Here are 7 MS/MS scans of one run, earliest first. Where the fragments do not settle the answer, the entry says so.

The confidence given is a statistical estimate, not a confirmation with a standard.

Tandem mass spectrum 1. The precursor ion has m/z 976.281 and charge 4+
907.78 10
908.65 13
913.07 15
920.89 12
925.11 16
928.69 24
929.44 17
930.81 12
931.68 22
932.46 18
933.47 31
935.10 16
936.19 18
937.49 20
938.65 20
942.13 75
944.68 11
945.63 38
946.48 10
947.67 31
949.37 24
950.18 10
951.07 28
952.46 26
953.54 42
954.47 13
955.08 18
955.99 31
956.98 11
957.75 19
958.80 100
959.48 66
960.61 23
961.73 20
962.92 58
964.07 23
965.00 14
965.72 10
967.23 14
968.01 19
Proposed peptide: unidentified

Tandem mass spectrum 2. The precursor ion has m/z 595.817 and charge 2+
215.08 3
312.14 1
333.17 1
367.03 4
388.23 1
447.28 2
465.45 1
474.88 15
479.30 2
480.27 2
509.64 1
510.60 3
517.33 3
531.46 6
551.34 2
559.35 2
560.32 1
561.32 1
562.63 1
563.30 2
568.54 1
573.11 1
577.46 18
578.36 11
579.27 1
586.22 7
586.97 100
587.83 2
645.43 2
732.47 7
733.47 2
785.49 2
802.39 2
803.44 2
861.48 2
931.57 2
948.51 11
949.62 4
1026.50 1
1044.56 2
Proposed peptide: EISESKEQLK
Assignment confidence: 0.99
Lower-ranked matches: nothing close
Elemental formula: C50H87N13O20; Bond coverage: 5 of 9; Taxon: Clostridioides difficile
Matched peaks: 215.08 -> a2; 367.03 -> y6(2+); 474.88 -> y8(2+); 517.33 -> y4; 531.46 -> y9(2+); 586.97 -> p-H2O(2+); 645.43 -> y5; 732.47 -> y6; 733.47 -> y6 iso1; 948.51 -> y8; 949.62 -> y8 iso1

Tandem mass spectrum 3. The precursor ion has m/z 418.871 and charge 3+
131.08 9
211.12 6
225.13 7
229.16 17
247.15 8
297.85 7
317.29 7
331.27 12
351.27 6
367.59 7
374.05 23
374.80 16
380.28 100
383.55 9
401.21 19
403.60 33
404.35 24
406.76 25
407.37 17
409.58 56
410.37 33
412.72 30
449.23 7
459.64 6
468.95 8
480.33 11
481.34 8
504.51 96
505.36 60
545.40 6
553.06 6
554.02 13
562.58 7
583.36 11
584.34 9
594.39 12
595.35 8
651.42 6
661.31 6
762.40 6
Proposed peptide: unidentified

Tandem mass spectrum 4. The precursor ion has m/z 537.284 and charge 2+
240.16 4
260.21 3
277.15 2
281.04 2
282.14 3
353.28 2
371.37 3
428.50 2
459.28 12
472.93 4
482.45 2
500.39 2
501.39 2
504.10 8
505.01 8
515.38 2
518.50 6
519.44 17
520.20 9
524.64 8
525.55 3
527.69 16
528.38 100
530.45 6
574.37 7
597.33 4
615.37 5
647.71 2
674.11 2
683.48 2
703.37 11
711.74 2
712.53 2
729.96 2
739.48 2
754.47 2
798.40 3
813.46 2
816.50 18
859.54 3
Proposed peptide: EKLEDGLNR
Assignment confidence: 0.95
Lower-ranked matches: nothing close
Elemental formula: C44H76N14O17; Bond coverage: 5 of 8; Taxon: Clostridioides difficile
Matched peaks: 240.16 -> b2-H2O; 353.28 -> b3-H2O; 371.37 -> b3; 459.28 -> y4; 472.93 -> y8(2+); 482.45 -> b4-H2O; 500.39 -> b4; 528.38 -> p-H2O(2+); 574.37 -> y5; 597.33 -> b5-H2O; 615.37 -> b5; 703.37 -> y6; 798.40 -> y7-H2O; 816.50 -> y7

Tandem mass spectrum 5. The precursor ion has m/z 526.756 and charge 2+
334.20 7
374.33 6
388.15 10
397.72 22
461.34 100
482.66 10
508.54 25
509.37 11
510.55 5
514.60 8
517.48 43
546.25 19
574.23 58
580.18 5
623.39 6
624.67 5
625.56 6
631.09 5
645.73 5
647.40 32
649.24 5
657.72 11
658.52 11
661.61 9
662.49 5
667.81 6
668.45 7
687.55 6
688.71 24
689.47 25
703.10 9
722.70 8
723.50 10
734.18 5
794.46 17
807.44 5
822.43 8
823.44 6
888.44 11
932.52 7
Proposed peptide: EEFWSNIK
Assignment confidence: 0.85
Lower-ranked matches: anything else 0.15
Elemental formula: C49H69N11O15; Bond coverage: 4 of 7; Taxon: Clostridioides difficile
Matched peaks: 374.33 -> y3; 388.15 -> b3-H2O; 397.72 -> y6(2+); 461.34 -> y4; 517.48 -> p-H2O(2+); 574.23 -> b4-H2O; 647.40 -> y5; 794.46 -> y6; 888.44 -> b7-H2O

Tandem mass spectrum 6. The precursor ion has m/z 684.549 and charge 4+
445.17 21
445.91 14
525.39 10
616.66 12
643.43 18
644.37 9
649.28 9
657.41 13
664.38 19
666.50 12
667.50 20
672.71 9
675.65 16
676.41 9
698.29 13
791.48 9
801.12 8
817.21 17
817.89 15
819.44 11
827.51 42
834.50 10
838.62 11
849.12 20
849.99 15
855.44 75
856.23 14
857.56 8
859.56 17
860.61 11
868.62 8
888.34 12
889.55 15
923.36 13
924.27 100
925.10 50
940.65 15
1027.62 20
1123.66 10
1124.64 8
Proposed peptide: none found

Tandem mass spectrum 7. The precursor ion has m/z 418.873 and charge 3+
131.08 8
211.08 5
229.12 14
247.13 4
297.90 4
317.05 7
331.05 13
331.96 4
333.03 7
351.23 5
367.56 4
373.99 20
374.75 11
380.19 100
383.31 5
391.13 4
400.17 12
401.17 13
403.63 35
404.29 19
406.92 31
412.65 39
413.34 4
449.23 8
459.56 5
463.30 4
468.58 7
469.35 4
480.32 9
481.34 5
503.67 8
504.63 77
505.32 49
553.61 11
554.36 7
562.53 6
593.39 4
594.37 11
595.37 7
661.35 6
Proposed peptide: no peptide assigned

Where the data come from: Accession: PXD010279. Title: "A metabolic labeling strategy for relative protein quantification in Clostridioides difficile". Source species: Clostridioides difficile 630. Proteins were cut into peptides with trypsin. Tandem mass spectra were obtained on LTQ Orbitrap Velos by means of CID fragmentation. Expect fragment mass errors of up to 0.5 m/z.